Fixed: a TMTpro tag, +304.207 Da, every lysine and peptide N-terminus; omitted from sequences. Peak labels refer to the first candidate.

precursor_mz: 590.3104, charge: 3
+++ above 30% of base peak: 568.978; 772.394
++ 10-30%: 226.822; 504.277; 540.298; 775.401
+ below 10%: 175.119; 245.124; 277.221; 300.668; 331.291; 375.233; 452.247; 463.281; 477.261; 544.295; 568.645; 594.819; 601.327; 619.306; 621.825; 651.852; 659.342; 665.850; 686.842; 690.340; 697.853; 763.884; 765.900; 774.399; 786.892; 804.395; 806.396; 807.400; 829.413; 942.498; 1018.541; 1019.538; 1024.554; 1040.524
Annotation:
m/z 175.119: y1
m/z 245.124: y2-NH3
m/z 375.233: y3
m/z 452.247: b1
m/z 504.277: y4
m/z 540.298: b6++
m/z 544.295: y9++
m/z 568.978: precursor-CH4SO+++
m/z 594.819: y10++
m/z 619.306: y5
m/z 659.342: y11++
m/z 690.340: y6
m/z 697.853: b9++
m/z 829.413: y7-NH3
m/z 942.498: y8-NH3
Matches:
* M(+15.99)ETQIRADEISR | almost certain
PTMs: oxidation on M1 | Theoretical neutral mass: 1767.9110 Da | Intensity explained: 49% | Protein: ATP synthase subunit alpha (atpA, Q6MGM5) | Protein positions: 1-12 | Measured neutral mass: 1767.909 Da | Residues the ladder does not order: Q4-R6, I10-S11

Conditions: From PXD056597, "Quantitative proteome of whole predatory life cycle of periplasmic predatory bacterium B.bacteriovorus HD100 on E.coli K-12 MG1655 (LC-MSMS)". The biological source of the sample is Bdellovibrio bacteriovorus HD100. Conditions of this sample: strain: HD100 and K-12 MG1655; material: cell pellet; genotype: wild type; medium: Ca/HEPES buffer. Digestion: trypsin. Run on Orbitrap Fusion Lumos.